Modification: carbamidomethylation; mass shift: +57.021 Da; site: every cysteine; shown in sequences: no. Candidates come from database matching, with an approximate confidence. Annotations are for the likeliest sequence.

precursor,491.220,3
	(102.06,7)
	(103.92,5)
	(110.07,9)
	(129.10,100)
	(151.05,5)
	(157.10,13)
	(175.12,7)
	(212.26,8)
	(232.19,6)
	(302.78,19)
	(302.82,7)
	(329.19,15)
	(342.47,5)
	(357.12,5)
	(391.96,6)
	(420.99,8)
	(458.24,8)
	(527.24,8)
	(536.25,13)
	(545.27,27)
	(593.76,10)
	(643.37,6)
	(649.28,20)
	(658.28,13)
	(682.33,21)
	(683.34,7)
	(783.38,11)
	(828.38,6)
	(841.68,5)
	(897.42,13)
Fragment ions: 175.12 -> y1 | 329.19 -> y3 | 458.24 -> y4 | 545.27 -> y5 | 682.33 -> y6 | 783.38 -> y7 | 897.42 -> y8 | 536.25 -> y10^2+ | 593.76 -> y11^2+ | 658.28 -> y12^2+ | 157.10 -> b2 | 649.28 -> b13^2+ | 527.24 -> y10-H2O^2+ | 129.10 -> a2 | 102.06 -> Imm-E | 110.07 -> Imm-H
Potential peptides:
1) GVEDSSNTHSEGPR (99%)
PTMs: none
Elemental formula: C57H90N20O26
Bond coverage: 10 of 13
Source protein: Proline-rich transmembrane protein 2 (Prrt2, D3ZFB6)
Species: Rattus norvegicus
Order not shown by the fragments: G1-V2, G12-P13

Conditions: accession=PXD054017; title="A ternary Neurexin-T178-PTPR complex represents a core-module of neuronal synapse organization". The study's record names Mus musculus and Rattus norvegicus. Proteins were cut into peptides with trypsin. Fragmentation mode: HCD.